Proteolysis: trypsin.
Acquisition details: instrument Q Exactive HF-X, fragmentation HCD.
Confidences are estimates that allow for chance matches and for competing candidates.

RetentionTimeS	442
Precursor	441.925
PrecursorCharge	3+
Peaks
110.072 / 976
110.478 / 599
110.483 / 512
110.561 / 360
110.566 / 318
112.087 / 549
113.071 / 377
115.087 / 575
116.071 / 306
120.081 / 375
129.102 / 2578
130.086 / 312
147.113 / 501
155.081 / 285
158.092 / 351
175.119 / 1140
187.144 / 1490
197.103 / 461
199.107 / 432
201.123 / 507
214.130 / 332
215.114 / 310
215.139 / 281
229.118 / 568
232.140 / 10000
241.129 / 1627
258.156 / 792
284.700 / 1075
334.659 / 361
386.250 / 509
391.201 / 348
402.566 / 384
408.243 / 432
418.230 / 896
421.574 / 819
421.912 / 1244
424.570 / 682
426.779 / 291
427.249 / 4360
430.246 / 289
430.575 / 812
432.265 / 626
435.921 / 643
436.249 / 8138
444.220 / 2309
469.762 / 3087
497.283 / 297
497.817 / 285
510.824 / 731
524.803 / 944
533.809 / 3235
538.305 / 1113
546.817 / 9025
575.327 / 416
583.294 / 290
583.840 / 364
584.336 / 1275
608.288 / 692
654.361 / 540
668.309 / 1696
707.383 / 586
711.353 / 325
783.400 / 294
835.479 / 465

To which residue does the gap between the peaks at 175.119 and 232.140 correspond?
The distance between the peaks is 57.021, which fits the residue mass of glycine (G), 57.021.

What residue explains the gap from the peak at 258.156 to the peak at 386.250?
The gap equals 128.094 and corresponds to lysine (K), which has a residue mass of 128.095.

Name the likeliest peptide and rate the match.
1) TRKPIQRPDGR | confident, 99%

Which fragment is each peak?
- 112.087: imm R-NH3
- 158.092: y1-NH3
- 175.119: y1
- 214.130: y2-H2O
- 215.114: y2-NH3
- 232.140: y2
- 241.129: b2-NH3
- 258.156: b2
- 386.250: b3
- 408.243: y10+++
- 432.265: b7-NH3++
- 435.921: parent-H2O+++
- 436.249: parent-NH3+++
- 444.220: y4
- 469.762: y8++
- 524.803: y9-H2O++
- 533.809: y9++
- 538.305: b9-NH3++
- 546.817: b9++
- 575.327: b10++
- 583.294: y5-NH3
- 707.383: PIQRPD internal
- 711.353: y6-NH3